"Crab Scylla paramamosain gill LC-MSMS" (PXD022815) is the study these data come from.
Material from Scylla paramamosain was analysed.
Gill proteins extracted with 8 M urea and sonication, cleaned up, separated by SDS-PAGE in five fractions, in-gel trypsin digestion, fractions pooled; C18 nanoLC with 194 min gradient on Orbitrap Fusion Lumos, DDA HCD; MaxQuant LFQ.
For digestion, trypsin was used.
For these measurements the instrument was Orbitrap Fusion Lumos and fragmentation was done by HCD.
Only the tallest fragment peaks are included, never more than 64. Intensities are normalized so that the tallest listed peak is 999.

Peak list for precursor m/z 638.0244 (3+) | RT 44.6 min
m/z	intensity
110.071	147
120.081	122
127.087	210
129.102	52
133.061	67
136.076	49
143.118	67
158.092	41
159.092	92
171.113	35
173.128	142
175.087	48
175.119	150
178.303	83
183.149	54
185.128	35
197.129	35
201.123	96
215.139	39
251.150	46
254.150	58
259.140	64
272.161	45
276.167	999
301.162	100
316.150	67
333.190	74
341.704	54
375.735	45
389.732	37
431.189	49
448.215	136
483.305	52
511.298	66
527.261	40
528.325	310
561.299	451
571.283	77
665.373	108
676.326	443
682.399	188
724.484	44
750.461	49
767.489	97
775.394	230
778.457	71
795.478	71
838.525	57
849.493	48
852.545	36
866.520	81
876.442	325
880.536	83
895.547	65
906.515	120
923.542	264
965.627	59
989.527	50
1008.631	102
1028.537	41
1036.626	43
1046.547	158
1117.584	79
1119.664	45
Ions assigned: no assignments
Proposed sequence: not identified
Observed mass: 1911.051 Da